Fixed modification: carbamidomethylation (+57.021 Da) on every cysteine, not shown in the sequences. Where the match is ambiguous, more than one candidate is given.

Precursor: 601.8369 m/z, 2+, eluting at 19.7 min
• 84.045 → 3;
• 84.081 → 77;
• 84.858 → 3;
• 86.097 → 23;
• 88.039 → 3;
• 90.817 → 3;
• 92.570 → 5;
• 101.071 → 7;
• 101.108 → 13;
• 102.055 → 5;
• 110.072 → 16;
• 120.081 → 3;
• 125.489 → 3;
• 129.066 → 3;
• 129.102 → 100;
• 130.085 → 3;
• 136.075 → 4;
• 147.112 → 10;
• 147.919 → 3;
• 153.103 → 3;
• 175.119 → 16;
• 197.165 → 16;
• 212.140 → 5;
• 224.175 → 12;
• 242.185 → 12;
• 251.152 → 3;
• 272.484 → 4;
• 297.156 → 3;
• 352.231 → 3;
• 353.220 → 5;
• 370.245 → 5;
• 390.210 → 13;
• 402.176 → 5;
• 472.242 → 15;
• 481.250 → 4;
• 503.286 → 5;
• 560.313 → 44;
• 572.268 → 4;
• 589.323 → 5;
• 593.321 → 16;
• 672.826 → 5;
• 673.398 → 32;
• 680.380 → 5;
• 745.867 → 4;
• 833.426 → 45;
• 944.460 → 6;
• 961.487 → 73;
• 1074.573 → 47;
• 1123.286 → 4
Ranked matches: {"KLQCLGLQSR": 0.99}
Modified residues: only the fixed ones
Elemental formula: C50H91N17O15S
Calculated mass: 1201.6601 Da
Precursor error: -0.7 ppm
Protein: Proteasomal ATPase-associated factor 1 (PAAF1, Q9BRP4)
Location: 262-271
Neutral mass: 1201.659 Da
What each peak is: 175.119: y1 +R, 390.210: y3 +QS, 503.286: y4 +L, 560.313: y5 +G, 673.398: y6 +L, 833.426: y7 +C, 961.487: y8 +Q, 481.250: y8++, 1074.573: y9 +L, 242.185: b2 +KL, 370.245: b3 +Q, 944.460: y8-NH3, 472.242: y8-H2O++, 224.175: b2-H2O, 352.231: b3-H2O, 353.220: b3-NH3, 101.108: a1, 593.321: p-NH3++, 84.045: imm(Q-NH3), 84.081: imm(K-NH3), 86.097: imm(L/I), 101.071: imm(Q)

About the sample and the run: Organism of origin: Homo sapiens. Recorded for this sample: run type: fraction series; strain: Hep3B; material: cells; health: hepatocellular carcinoma; method: Q Exactive, data-dependent LC-MS/MS; fraction: fraction 13. The data were collected using HCD fragmentation.